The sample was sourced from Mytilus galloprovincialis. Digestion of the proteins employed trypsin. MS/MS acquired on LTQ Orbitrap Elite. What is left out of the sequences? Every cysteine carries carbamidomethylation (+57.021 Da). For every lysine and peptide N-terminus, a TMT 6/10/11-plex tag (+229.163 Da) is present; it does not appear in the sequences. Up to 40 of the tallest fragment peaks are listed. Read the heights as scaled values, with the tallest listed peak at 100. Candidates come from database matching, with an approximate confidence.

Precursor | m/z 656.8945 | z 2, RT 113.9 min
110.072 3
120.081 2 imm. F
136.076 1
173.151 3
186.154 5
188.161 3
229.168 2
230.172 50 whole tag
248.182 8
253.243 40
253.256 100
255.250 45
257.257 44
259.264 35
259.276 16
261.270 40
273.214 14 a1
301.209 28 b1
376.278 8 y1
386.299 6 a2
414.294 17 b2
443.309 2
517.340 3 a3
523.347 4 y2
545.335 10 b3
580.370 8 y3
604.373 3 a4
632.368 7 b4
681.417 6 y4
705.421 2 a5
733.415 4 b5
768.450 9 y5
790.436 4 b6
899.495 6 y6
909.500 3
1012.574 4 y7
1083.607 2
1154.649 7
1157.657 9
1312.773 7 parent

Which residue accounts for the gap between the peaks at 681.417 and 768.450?
The gap is 87.033, which matches serine (S), residue mass 87.032.

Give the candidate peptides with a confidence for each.
ALMSTGFK
Reliability: 0.99

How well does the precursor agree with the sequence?
The theoretical m/z is 656.8886, which gives an error of +9.0 ppm.

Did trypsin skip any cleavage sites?
No.

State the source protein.
Multifunctional protein CAD (MGAL_10B027327, A0A8B6FPV1), residues 546 to 553.

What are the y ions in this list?
y1, y2, y3, y4, y5, y6 and y7.